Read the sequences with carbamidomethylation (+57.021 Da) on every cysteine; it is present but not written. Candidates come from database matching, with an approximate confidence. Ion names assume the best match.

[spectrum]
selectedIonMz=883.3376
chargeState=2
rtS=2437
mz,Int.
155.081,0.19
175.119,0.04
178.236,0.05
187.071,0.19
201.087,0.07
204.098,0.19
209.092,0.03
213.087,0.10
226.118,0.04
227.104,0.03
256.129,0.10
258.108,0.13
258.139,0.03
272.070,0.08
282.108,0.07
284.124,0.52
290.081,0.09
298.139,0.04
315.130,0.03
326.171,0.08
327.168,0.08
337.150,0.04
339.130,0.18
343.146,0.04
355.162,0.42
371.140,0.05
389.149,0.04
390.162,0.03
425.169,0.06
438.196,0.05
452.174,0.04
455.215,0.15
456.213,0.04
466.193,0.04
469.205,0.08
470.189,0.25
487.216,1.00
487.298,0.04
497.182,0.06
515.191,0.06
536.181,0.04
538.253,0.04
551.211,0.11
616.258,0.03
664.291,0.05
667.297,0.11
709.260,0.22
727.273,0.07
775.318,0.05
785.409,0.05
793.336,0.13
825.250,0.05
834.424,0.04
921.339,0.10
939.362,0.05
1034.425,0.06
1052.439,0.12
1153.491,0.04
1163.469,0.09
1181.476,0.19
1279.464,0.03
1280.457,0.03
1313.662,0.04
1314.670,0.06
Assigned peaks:
204.10 y2
390.16 y4
487.22 y5
616.26 y6
290.08 b2
389.15 b3
825.25 b7
1279.46 b11
187.07 y2-NH3
315.13 y3-H2O
469.21 y5-H2O
470.19 y5-NH3
272.07 b2-H2O
371.14 b3-H2O
515.19 b5-H3PO4
727.27 b7-H3PO4
1052.44 b10-H3PO4
1181.48 b11-H3PO4
155.08 int(PG)
201.09 int(EA)
209.09 int(EP-H2O)
213.09 int(PD)
227.10 int(EP)
258.11 int(GEA)
284.12 int(EPG)
326.17 int(PDL)
355.16 int(PGEA)
425.17 int(PDPD)
455.22 int(PDLE)
538.25 int(PDPDL)
667.30 int(PDPDLE)
1280.46 b11 iso1
Assignment: ECVGS(ph)PDPDLEPGEAN
Conf.: 99%
Lower-ranked matches: n/a
Molecular formula: C68H105N18O33PS | Error: +3.2 ppm | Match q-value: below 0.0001 | Protein match: GRIP1-associated protein 1 (Gripap1, Q8VD04) | Taxon: Mus musculus

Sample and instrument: In terms of species, the sample is from Mus musculus. Experimental condition: strain: C57; material: sensorimotor cortex homogenate; treatment: monomeric alpha-synuclein (control); time: 3 months post-injection; extract: phosphopeptide enrichment (PolyMAC). The digestion used trypsin. Fragmentation by HCD; spectra measured on Orbitrap Fusion Lumos.